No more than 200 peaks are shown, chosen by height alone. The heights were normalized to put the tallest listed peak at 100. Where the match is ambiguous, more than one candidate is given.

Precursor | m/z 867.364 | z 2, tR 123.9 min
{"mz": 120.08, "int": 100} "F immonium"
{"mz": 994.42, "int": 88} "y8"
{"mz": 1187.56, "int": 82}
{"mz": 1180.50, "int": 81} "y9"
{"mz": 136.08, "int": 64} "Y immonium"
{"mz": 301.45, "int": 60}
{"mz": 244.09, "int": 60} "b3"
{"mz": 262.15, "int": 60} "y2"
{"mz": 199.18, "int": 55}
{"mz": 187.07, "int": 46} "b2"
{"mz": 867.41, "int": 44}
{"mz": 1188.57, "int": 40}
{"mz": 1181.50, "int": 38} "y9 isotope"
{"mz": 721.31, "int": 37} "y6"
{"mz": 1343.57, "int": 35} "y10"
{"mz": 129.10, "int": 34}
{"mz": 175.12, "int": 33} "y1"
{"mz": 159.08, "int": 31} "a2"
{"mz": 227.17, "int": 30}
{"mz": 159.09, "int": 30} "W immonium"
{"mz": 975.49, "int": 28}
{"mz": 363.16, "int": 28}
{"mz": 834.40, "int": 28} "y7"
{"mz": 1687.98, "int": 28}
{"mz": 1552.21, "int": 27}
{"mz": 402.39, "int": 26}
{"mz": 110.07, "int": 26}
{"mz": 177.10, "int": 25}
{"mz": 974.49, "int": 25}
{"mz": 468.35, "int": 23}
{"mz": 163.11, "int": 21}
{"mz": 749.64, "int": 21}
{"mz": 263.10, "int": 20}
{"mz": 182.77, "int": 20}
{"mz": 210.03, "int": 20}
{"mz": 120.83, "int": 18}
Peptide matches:
  DAGFYWC(+57.02)LTNEDSR: 0.99
Theoretical neutral mass: 1732.7151 Da | Intensity explained: 51% | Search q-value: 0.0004 | Measured neutral mass: 1732.713 Da

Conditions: The specimen is from Sus scrofa domesticus. Proteolysis was carried out with trypsin. MS2 spectra: HCD, acquired on Q Exactive HF.